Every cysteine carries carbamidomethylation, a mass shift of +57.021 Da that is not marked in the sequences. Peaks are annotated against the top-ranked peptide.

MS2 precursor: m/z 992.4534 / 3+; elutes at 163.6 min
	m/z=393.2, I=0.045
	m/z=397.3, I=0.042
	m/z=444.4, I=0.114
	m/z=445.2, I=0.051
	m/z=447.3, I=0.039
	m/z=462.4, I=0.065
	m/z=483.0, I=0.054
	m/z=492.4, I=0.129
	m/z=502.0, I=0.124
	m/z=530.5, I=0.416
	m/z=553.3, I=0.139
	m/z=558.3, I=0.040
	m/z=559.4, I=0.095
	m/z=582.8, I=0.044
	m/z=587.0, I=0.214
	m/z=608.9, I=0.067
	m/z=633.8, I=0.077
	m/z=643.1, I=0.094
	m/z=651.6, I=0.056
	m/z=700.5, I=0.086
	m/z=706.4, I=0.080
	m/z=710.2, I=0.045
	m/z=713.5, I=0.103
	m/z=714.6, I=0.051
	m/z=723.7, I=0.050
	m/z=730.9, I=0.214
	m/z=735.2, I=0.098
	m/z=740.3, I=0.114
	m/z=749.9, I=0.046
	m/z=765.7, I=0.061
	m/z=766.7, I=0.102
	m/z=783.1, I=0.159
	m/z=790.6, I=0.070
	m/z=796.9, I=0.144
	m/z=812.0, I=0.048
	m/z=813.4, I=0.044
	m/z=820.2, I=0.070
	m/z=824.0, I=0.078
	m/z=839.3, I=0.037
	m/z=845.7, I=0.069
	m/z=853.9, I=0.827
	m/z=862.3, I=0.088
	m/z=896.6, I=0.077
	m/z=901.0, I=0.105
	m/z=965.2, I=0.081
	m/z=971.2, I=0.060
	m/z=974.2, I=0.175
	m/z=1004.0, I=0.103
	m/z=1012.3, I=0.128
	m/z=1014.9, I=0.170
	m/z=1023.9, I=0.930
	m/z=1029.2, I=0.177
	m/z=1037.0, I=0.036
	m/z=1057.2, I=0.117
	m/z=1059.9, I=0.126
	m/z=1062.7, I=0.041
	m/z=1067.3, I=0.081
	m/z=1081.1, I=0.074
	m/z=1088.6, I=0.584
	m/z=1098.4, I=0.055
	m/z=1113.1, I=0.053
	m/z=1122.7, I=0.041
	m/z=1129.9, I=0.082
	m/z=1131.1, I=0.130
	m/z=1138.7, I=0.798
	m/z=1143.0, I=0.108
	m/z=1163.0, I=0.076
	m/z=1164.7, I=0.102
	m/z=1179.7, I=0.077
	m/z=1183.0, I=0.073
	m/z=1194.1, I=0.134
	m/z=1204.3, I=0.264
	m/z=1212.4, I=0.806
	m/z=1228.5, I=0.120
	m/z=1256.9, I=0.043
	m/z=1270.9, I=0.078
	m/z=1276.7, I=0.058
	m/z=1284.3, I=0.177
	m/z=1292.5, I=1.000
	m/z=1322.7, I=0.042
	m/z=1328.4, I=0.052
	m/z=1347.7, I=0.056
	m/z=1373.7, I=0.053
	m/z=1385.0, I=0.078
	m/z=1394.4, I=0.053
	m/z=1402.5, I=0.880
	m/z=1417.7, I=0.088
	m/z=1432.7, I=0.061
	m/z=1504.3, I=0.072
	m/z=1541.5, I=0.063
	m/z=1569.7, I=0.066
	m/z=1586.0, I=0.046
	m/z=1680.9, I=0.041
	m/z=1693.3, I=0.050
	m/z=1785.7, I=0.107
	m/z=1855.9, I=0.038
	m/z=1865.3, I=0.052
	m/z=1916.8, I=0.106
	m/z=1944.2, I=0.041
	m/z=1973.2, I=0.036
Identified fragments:
m/z 393.2: b3
m/z 444.4: y4
m/z 502.0: y9++
m/z 530.5: y10++
m/z 553.3: b4
m/z 558.3: y5
m/z 587.0: y11++
m/z 700.5: b5
m/z 730.9: y13++
m/z 853.9: y15++
m/z 965.2: y17-H2O++
m/z 974.2: y17++
m/z 1014.9: y18-H2O++
m/z 1023.9: y18++
m/z 1059.9: y10
m/z 1122.7: b19-H2O++
m/z 1129.9: y20-H2O++
m/z 1138.7: y20++
m/z 1212.4: y21++
m/z 1292.5: y22++
m/z 1373.7: y23++
m/z 1402.5: y24++
m/z 1916.8: b15
Call: [+43.0058]-EGYCFTEVLQNMCQIGSSNRNPVTK (prob. 0.90)
Modifications: carbamylation on the N-terminus; Chemical formula: C123H195N37O43S3; Matched intensity: 53%; Backbone bonds with an ion: 14 of 24; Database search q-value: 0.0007

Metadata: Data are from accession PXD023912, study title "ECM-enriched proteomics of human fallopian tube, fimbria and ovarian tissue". Derived from Homo sapiens. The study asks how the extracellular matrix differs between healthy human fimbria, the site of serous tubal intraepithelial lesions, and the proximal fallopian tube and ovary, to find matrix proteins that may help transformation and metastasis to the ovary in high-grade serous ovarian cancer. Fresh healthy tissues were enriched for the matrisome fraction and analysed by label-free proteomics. Enzyme: trypsin. These spectra were measured on Q Exactive. MS2 resolution: low (0.5 m/z tolerance).